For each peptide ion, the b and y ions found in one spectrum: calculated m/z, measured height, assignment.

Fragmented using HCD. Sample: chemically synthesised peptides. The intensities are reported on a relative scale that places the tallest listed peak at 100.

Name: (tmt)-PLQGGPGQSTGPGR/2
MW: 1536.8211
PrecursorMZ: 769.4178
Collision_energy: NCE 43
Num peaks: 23
175.119 64 y1
232.140 5 y2
327.223 17 b1
329.193 37 y3
386.215 70 y4
440.307 100 b2
487.262 29 y5
568.366 80 b3
574.294 23 y6
625.387 41 b4
682.409 82 b5
702.353 7 y7
759.374 7 y8
836.483 22 b7
856.427 26 y9
913.449 21 y10
964.541 19 b8
970.470 48 y11
1051.573 9 b9
1098.529 21 y12
1152.621 5 b10
1209.642 3 b11
1211.613 14 y13

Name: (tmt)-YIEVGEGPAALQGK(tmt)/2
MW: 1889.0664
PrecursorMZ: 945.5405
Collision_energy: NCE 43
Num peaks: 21
376.276 21 y1
393.234 100 b1
433.297 39 y2
506.318 37 b2
561.356 20 y3
635.360 62 b3
674.440 12 y4
734.429 14 b4
745.477 8 y5
791.450 11 b5
816.514 2 y6
913.567 6 y7
920.493 9 b6
970.588 6 y8
977.514 10 b7
1074.567 1 b8
1099.631 2 y9
1145.604 4 b9
1156.652 4 y10
1216.641 2 b10
1255.721 2 y11

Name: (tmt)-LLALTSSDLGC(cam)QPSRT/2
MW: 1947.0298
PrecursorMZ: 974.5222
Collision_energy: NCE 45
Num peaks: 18
276.167 4 y2
343.254 100 b1
363.199 1 y3
456.338 66 b2
460.251 12 y4
527.375 55 b3
588.310 2 y5
640.460 18 b4
741.507 6 b5
748.341 1 y6
805.362 3 y7
828.539 1 b6
918.446 18 y8
1030.598 9 b8
1033.473 1 y9
1120.505 1 y10
1207.537 2 y11
1308.585 1 y12

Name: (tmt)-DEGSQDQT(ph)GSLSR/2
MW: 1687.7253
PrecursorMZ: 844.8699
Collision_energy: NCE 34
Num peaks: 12
175.119 31 y1
262.151 13 y2
345.197 42 b1
375.235 8 y3
462.267 10 y4
474.240 22 b2
519.289 81 y5
531.261 9 b3
618.293 11 b4
746.352 14 b5
861.379 100 b6
989.437 14 b7

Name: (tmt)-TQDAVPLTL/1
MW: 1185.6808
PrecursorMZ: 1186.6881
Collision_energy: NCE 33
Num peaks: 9
233.150 3 y2
331.218 9 b1
443.286 5 y4
459.276 8 b2
574.303 70 b3
645.341 100 b4
744.409 84 b5
841.462 2 b6
954.546 3 b7

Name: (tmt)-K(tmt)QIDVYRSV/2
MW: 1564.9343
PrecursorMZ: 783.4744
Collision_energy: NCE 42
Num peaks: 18
205.118 4 y2
361.219 5 y3
472.302 100 b4 2+
521.837 18 b5 2+
524.283 28 y4
587.428 15 b1
603.368 9 b6 2+
623.351 68 y5
681.419 7 b7 2+
715.487 12 b2
724.935 2 b8 2+
738.378 6 y6
828.571 5 b3
851.462 3 y7
943.598 38 b4
979.521 5 y8
1042.666 4 b5
1205.729 4 b6

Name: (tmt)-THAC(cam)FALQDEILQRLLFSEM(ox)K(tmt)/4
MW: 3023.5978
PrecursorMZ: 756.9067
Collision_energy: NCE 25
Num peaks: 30
350.176 20 b4 2+
370.197 20 y4 2+
376.276 20 y1
423.710 30 b5 2+
443.731 20 y5 2+
459.229 100 b6 2+
515.771 40 b7 2+
523.311 30 y2
579.800 40 b8 2+
637.313 30 b9 2+
638.335 40 b14 3+
652.354 10 y3
676.030 10 b15 3+
698.895 20 y9 2+
701.835 30 b10 2+
713.724 20 b16 3+
739.386 30 y4
755.437 40 y10 2+
811.979 20 y11 2+
876.500 30 y12 2+
886.454 30 y5
917.450 20 b6
934.013 60 y13 2+
998.043 50 y14 2+
999.538 20 y6
1013.541 20 b15 2+
1030.534 10 b7
1054.585 10 y15 2+
1070.083 20 b16 2+
1143.617 10 b17 2+

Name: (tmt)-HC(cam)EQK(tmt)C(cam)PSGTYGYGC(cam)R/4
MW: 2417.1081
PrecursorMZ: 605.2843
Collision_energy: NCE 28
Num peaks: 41
175.119 2 y1
264.134 3 b2 2+
278.121 7 y4 2+
306.632 3 y5 2+
328.655 9 b3 2+
335.150 1 y2
367.229 8 b1
381.211 23 b5 3+
388.163 22 y6 2+
392.171 29 y3
392.684 12 b4 2+
434.555 74 b6 3+
438.687 4 y7 2+
466.906 3 b7 3+
495.916 31 b8 3+
514.923 19 b9 3+
527.260 4 b2
548.606 44 b10 3+
555.234 24 y4
559.240 23 y10 2+
571.313 36 b5 2+
602.960 16 b11 3+
612.256 100 y5
621.968 18 b12 3+
639.255 6 y11 2+
651.328 58 b6 2+
656.302 5 b3
684.636 2 y15 3+
743.371 9 b8 2+
771.882 20 b9 2+
775.319 40 y6
817.884 9 y12 2+
822.405 34 b10 2+
876.367 9 y7
881.914 3 y13 2+
903.937 5 b11 2+
932.448 8 b12 2+
933.388 22 y8
1020.420 6 y9
1117.473 14 y10
1277.504 2 y11

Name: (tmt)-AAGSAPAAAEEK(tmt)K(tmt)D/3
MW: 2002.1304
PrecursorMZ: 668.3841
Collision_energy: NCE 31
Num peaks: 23
301.207 64 b1
372.244 50 b2
424.784 100 y3 2+
429.266 12 b3
489.305 69 y4 2+
491.303 24 y2
516.298 21 b4
553.827 31 y5 2+
587.335 90 b5
589.345 45 y6 2+
624.864 21 y7 2+
708.909 76 y9 2+
744.427 31 y10 2+
755.425 14 b7
756.925 19 b12 2+
787.943 14 y11 2+
816.454 50 y12 2+
826.462 24 b8
848.561 12 y3
851.972 86 y13 2+
977.603 14 y4
1026.542 24 b10
1155.584 14 b11

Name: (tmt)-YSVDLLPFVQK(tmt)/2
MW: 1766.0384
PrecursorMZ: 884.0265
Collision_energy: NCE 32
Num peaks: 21
376.276 20 y1
393.234 19 b1
424.266 1 y5 2+
480.266 14 b2
504.334 23 y2
579.334 11 b3
603.403 11 y3
694.361 60 b4
750.471 4 y4
807.445 44 b5
847.524 100 y5
920.529 68 b6
960.608 16 y6
1017.582 2 b7
1073.692 19 y7
1164.650 5 b8
1188.719 9 y8
1263.719 5 b9
1287.787 4 y9
1374.819 8 y10
1391.777 3 b10

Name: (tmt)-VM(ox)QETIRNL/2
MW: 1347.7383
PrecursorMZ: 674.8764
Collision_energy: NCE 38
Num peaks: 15
246.145 10 y2
329.239 100 b1
402.246 10 y3
476.274 10 b2
515.330 20 y4
552.308 30 b7 2+
604.333 10 b3
609.329 30 b8 2+
616.378 50 y5
733.375 20 b4
745.420 20 y6
834.423 30 b5
873.479 30 y7
947.507 20 b6
1020.514 10 y8

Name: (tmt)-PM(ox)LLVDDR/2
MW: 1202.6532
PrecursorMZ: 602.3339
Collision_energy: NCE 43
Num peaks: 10
175.119 72 y1
290.146 100 y2
405.173 3 y3
474.258 5 b2
504.241 2 y4
587.342 6 b3
617.325 3 y5
700.427 4 b4
730.409 4 y6
914.522 1 b6